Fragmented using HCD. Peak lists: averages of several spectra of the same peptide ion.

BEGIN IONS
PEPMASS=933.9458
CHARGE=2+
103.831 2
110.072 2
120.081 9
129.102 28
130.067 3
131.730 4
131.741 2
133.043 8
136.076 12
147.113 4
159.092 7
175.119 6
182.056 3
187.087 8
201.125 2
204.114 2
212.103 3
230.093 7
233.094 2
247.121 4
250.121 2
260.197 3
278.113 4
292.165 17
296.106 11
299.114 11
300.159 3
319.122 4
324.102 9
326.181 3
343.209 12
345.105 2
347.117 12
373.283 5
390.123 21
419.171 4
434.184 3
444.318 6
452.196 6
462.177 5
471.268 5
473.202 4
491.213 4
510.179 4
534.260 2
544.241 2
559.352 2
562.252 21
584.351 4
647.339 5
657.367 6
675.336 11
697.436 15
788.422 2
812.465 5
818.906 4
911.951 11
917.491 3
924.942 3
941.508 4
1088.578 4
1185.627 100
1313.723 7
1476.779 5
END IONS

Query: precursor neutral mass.
With 1.00728 as the proton mass, (m/z − 1.00728) × 2 = 1865.877 Da.

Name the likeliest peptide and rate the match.
WC(+57.02)YK(+43.99)PFEDLIQPAR
Conf.: 99%

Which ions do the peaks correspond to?
Imm-F = 120.08, Imm-C(cam) = 133.04, Imm-Y = 136.08, Imm-W = 159.09, y1 = 175.12, int. C(+57.02)Y-28 = 296.11, a2 = 319.12, int. C(+57.02)Y = 324.10, y3-17 = 326.18, y3 = 343.21, b2 = 347.12, y4 = 471.27, b3 = 510.18, y5 = 584.35, y6 = 697.44, y7 = 812.47, prec-18^2+ = 924.94, y8 = 941.51, y9 = 1088.58, y10 = 1185.63

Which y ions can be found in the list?
y1, y3, y4, y5, y6, y7, y8, y9 and y10.